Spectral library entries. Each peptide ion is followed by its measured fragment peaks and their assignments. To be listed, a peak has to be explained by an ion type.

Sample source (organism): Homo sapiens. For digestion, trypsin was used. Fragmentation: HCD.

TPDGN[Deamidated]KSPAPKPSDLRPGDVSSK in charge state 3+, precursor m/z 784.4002
129.1021=46% y1-H2O
130.0863=9% y1-NH3
141.1019=4% int PA-CO
147.1127=15% y1
169.0972=7% int PA
171.1127=31% a2
199.1077=13% b2
213.0875=5% int PD
216.1342=6% y2-H2O
226.1549=75% int PK
234.1445=25% y2
296.1245=4% b3-H2O
297.1917=4% int APK
314.1355=19% b3
321.1773=11% y3
371.1577=4% b4
385.1354=16% int PDGN[Deamidated]
388.1824=6% int GN[Deamidated]KS
394.2449=8% int PAPK
420.2443=26% y4
426.1980=7% b9-H2O^2+
470.7646=4% y9-H2O^2+
479.7693=49% y9^2+
486.1823=23% b5
513.2280=8% int PDGN[Deamidated]K
596.2647=4% b6-H2O
596.3036=4% b12^2+
600.2598=6% int PDGN[Deamidated]KS
614.2773=20% b6
629.3246=59% y12^2+
689.3449=15% y7
701.3092=24% b7
741.8986=34% y14^2+
750.7197=16% y22^3+
777.4151=8% y15^2+
778.3906=11% precursor-H2O^3+
825.9417=44% y16^2+
845.4398=5% y8
851.3892=8% b9-H2O
860.9473=7% y17-NH3^2+
869.3936=22% b9
869.4634=20% y17^2+
933.5005=8% y18^2+
934.0009=11% y18^2+ 13C
958.5317=23% y9
1019.5239=7% y20^2+
1020.0224=10% y20^2+ 13C
1068.5275=8% y21-NH3^2+
1077.0323=10% y21^2+
1257.6425=100% y12
Match confidence: 99%

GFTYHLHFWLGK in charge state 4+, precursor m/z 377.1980
110.0718=16% Imm-H
120.0812=100% Imm-F
129.1025=11% y1-H2O
130.0866=7% y1-NH3
136.0760=7% Imm-Y
147.1129=7% y1
159.0919=13% Imm-W
177.1025=28% a2
186.1238=3% y2-H2O
187.1080=1% y2-NH3
204.1346=15% y2
205.0975=2% b2
223.1556=5% int HL-CO
251.1505=9% int HL
273.1352=2% int YH-CO
285.1353=2% int HF
301.1292=4% int YH
306.1613=2% int FW-CO
317.2183=9% y3
325.6867=1% y5^2+
334.1552=2% int FW
346.5283=2% y8^3+
394.2175=2% y6^2+
398.2198=2% int LHF
400.8838=2% y9^3+
402.1773=4% int TYH
414.2132=1% int YHL
434.5654=2% y10^3+
450.7593=2% y7^2+
471.2153=1% int HFW
503.2979=6% y4
519.2878=7% y8^2+
535.2777=1% int HLHF
584.3005=2% int LHFW
600.8214=2% y9^2+
650.3665=4% y5
787.4280=4% y6
900.5116=2% y7
Match confidence: 99%

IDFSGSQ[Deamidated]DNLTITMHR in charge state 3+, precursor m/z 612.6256
110.0715=5% Imm-H
120.0812=71% Imm-F
145.0609=3% int SG
175.1193=29% y1
201.1237=36% a2
207.1132=13% int FS-CO
217.0992=3% int FS-H2O
229.1187=50% b2
232.0928=5% int SGS
235.1082=27% int FS
263.1028=8% int DF
295.1521=4% y2-NH3
312.1786=28% y2
329.1794=2% y5^2+
332.1221=4% int DFS-H2O
350.1343=5% int DFS
359.1226=2% int Q[Deamidated]DN
376.1906=8% b3
426.1924=5% y3-NH3
443.2193=33% y3
445.2102=2% b4-H2O
526.2576=2% y4-H2O
527.2394=4% y4-NH3
544.2673=98% y4
550.7812=2% y9^2+
606.7935=3% y10-NH3^2+
657.3516=54% y5
658.8203=7% y11^2+
678.3217=8% y12-H2O^2+
678.8212=10% y12-NH3^2+
687.3314=23% y12^2+
721.8458=8% y13-H2O^2+
730.8469=32% y13^2+
740.3899=4% y6-H2O
741.3757=6% y6-NH3
758.3986=100% y6
795.3698=6% y14-H2O^2+
795.8763=9% y14-H2O^2+ 13C
804.3774=15% y14^2+
804.8793=20% y14^2+ 13C
861.8912=9% y15^2+
862.3907=13% y15^2+ 13C
871.4846=30% y7
965.3803=9% b9
985.5256=15% y8
1083.5258=4% y9-NH3
1100.5544=16% y9
1229.5980=6% y10
1230.6006=8% y10 13C
1373.6498=9% y12
Match confidence: 98%

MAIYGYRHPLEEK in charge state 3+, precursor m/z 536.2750
102.0554=18% Imm-E
104.0533=85% Imm-M
110.0717=33% Imm-H
129.1026=76% y1-H2O
130.0689=36% y2-NH3^2+
130.0864=52% y1-NH3
136.0759=99% Imm-Y
147.1131=76% y1
157.1339=32% int AI-CO
175.0902=80% a2
183.1497=18% int PL-CO
185.1293=12% int AI
203.0852=70% b2
211.1447=11% int PL
258.1452=29% y2-H2O
276.1555=27% y2
308.1717=8% y5^2+
316.1690=15% b3
340.1873=10% int PLE
387.1890=18% y3-H2O
405.1980=12% y3
468.9122=7% y11^3+
564.7952=40% y9^2+
615.3361=26% y5
637.3222=12% y10-H2O^2+
646.3260=100% y10^2+
666.3264=11% b11^2+
702.8679=83% y11^2+
729.3827=8% y12-H2O^2+
738.3870=98% y12^2+
1291.6366=11% y10
Match confidence: 99%